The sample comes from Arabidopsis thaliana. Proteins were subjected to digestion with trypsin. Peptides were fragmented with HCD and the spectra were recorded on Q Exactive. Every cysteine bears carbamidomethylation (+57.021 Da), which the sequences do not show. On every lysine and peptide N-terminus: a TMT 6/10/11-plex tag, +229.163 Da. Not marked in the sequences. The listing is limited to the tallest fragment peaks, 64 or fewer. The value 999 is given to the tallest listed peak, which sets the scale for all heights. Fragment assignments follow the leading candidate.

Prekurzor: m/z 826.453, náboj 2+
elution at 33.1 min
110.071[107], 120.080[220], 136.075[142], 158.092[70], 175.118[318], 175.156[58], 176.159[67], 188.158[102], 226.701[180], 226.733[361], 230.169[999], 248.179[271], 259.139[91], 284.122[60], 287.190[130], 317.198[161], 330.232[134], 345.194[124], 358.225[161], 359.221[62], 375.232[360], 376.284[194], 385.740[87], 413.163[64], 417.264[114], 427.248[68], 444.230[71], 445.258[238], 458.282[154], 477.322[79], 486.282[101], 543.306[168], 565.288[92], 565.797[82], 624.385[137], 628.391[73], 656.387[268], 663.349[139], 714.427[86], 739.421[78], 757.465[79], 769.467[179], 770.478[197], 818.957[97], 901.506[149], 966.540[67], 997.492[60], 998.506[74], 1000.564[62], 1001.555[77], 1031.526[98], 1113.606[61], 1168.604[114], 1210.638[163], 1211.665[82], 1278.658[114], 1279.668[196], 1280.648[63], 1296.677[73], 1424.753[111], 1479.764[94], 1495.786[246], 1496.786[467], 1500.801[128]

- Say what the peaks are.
  y1 +R 175.118; y3 +VT 375.232; b1 +G 287.190; b2 +A 358.225; b3 +Q 486.282; b4 +G 543.306; b5 +I 656.387; b6 +I 769.467; y1-NH3 158.092; y2-NH3 259.139; a2 330.232; a3 458.282; a5 628.391; imm. Y 136.075; cleaved tag 230.169

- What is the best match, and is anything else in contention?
  GAQGIIMVYDVTR (confidence 99%)

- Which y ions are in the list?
  y1 and y3.